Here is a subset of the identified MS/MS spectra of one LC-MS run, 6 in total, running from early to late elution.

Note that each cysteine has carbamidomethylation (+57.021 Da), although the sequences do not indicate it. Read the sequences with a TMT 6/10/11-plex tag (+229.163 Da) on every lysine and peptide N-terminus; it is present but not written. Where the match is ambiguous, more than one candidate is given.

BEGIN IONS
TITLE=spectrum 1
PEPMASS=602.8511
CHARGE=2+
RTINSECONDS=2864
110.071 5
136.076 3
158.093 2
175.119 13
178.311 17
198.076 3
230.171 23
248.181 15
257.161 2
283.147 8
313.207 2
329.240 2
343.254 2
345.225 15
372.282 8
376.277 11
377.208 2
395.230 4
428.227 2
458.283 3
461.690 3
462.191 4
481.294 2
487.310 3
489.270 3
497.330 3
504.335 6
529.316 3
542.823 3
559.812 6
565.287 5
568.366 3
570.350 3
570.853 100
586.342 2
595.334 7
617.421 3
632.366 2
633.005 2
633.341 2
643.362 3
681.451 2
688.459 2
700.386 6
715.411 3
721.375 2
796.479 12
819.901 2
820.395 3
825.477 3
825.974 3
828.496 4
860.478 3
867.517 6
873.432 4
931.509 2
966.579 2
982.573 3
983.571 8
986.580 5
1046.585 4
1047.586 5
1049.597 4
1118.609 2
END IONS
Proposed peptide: M(ox)IAAIDAVR (confidence 90%)
Error: +2.3 ppm; Intensity explained: 50%; Backbone bonds with an ion: 6 of 8; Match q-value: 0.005
Fragment assignments:
570.853,precursor-CH4SO++
230.171,tag ion
345.225,y3
175.119,y1
796.479,b6-CH4SO
867.517,b7-CH4SO
828.496,y8
715.411,y7
497.330,b3-CH4SO
568.366,b4-CH4SO
860.478,b6
681.451,b5-CH4SO
257.161,y2-NH3
632.366,b4
377.208,b1
966.579,b8-CH4SO
931.509,b7
158.093,y1-NH3

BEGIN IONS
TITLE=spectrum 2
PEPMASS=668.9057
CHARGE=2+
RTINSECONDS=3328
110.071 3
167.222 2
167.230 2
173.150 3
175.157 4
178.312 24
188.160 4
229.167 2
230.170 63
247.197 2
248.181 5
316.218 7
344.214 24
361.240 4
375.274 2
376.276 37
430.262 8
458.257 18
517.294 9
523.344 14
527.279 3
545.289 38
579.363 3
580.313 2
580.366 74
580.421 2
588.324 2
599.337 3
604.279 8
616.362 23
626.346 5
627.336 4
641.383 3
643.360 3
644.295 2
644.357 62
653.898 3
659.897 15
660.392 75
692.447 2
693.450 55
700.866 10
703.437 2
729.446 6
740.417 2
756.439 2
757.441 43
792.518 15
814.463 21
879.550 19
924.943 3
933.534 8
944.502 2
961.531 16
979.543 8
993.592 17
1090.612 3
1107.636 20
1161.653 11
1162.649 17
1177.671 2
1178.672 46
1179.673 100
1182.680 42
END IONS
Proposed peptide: NNSVIGFK (confidence 99%)
Error: +3.9 ppm; Intensity explained: 66%; Backbone bonds with an ion: 7 of 7; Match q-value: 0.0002
Fragment assignments:
660.392,precursor-NH3++
580.366,y3
230.170,tag ion
644.357,b4
693.450,y4
757.441,b5
545.289,b3
376.276,y1
344.214,b1
616.362,a4
814.463,b6
879.550,y6
458.257,b2
993.592,y7
961.531,b7
659.897,precursor-H2O++
792.518,y5
523.344,y2
517.294,a3
430.262,a2
933.534,a7
316.218,a1
729.446,a5
626.346,b4-H2O
627.336,b4-NH3
527.279,b3-H2O
944.502,b7-NH3
740.417,b5-NH3

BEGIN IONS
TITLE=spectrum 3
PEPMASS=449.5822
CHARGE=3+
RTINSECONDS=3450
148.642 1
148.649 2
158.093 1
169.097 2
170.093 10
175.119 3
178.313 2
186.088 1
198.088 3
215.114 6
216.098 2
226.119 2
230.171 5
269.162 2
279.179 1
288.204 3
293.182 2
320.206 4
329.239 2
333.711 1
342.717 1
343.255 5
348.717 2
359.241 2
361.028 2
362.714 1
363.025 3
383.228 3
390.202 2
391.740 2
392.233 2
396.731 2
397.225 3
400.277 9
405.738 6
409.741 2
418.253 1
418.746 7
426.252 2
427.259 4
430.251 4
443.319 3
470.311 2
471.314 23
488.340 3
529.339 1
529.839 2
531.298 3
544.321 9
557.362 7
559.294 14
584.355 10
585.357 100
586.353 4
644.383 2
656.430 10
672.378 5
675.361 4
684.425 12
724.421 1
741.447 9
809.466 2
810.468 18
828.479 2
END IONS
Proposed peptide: AEEIMGQAIR (confidence 90%)
Error: +1.6 ppm; Intensity explained: 15%; Backbone bonds with an ion: 7 of 9; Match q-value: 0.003
Fragment assignments:
559.294,b3
544.321,y5
672.378,b4
230.171,tag ion
675.361,y6
430.251,b2
288.204,y2
175.119,y1
531.298,a3
359.241,y3
644.383,a4
158.093,y1-NH3

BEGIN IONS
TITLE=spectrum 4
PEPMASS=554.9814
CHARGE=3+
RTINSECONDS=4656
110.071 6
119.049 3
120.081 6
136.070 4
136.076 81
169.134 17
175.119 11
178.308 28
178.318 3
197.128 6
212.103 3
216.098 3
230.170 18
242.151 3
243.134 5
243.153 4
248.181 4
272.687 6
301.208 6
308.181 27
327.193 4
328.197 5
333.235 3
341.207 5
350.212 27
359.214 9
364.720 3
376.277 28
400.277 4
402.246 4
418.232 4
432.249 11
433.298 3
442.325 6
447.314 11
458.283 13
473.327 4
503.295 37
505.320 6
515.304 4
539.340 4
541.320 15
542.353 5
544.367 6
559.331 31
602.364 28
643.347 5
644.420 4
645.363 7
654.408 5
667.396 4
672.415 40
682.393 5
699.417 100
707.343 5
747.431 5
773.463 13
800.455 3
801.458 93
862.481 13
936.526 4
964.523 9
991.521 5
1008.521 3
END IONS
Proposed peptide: EVTLEYPVTNLR (confidence 99%)
Error: +1.9 ppm; Intensity explained: 71%; Backbone bonds with an ion: 10 of 11; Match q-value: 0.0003
Fragment assignments:
699.417,y6
801.458,b5
136.076,Imm-Y
672.415,b4
503.295,y4
559.331,b3
602.364,y5
350.212,y6++
230.170,tag ion
169.134,PV-CO internal
541.320,b3-H2O
773.463,a5
458.283,b2
862.481,y7
175.119,y1
964.523,b6
359.214,b1
197.128,PV internal
682.393,y6-NH3
341.207,y6-H2O++
991.521,y8
243.134,LE internal
654.408,b4-H2O
644.420,a4
936.526,a6
402.246,y3
216.098,TN internal

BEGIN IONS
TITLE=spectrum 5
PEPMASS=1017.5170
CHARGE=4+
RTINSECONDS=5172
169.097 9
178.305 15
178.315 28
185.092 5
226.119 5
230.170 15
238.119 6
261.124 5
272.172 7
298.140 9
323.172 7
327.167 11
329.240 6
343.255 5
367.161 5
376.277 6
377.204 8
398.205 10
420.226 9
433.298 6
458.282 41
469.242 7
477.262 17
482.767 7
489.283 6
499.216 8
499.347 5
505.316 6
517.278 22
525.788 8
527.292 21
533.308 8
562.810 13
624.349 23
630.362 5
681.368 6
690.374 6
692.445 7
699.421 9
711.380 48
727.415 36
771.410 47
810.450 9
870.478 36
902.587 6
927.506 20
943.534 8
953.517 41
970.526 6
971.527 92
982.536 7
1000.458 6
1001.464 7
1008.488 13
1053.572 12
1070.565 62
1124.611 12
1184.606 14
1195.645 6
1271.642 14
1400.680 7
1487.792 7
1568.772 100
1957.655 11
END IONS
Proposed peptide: LDPTDVTPPPPQPIPTGAAATTMPAESNPYVSPSPAPR (confidence 90%)
Error: -4.2 ppm; Intensity explained: 70%; Backbone bonds with an ion: 16 of 37; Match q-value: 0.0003
Fragment assignments:
1568.772,y15
971.527,b7
1070.565,y10
711.380,y7
771.410,b5
458.282,b2
953.517,b7-H2O
870.478,b6
624.349,y6
517.278,PPPPQ internal
527.292,y5
230.170,tag ion
1271.642,y12
1184.606,y11
327.167,PTGA internal
398.205,PTGAA internal
810.450,y8
298.140,PAE internal
420.226,PPPQ internal
169.097,PA internal
943.534,a7
533.308,PPQPI internal
499.216,PAESN internal
1487.792,b12
323.172,PPQ internal
272.172,y2
1400.680,y13
469.242,PTGAAA internal
343.255,b1
630.362,PPPQPI internal
185.092,SP internal
226.119,PQ internal
261.124,PY internal

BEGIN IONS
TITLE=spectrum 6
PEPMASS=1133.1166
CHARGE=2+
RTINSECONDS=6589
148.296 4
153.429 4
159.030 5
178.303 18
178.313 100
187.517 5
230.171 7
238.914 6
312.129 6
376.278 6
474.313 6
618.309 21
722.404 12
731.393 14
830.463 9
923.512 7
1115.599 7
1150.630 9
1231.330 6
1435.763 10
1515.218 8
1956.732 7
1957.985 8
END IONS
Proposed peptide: SWDIVGIDLISDVSCK (confidence 85%); alternatively SWDIVGLDLISDVSCK (confidence 5%)
Mass alone cannot separate the I and L versions.
Error: +2.6 ppm; Intensity explained: 33%; Backbone bonds with an ion: 6 of 15; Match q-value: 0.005
Fragment assignments under the best match:
618.309,b3
731.393,b4
722.404,y4
1435.763,y11
1150.630,y8
830.463,b5
230.171,tag ion
1115.599,b8
376.278,y1

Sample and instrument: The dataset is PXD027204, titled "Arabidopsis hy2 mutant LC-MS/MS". In terms of species, the sample is from Arabidopsis thaliana. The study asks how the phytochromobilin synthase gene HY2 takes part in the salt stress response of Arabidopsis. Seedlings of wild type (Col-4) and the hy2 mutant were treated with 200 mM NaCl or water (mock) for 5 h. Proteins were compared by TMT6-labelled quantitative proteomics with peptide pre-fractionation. Sample details: strain: Col-4; material: seedlings; genotype: wild type; medium: half-strength Murashige and Skoog, 1% sucrose, agar; fraction: 5. Digestion enzyme: trypsin. Mass spectrometer Orbitrap Fusion Lumos, fragmentation HCD.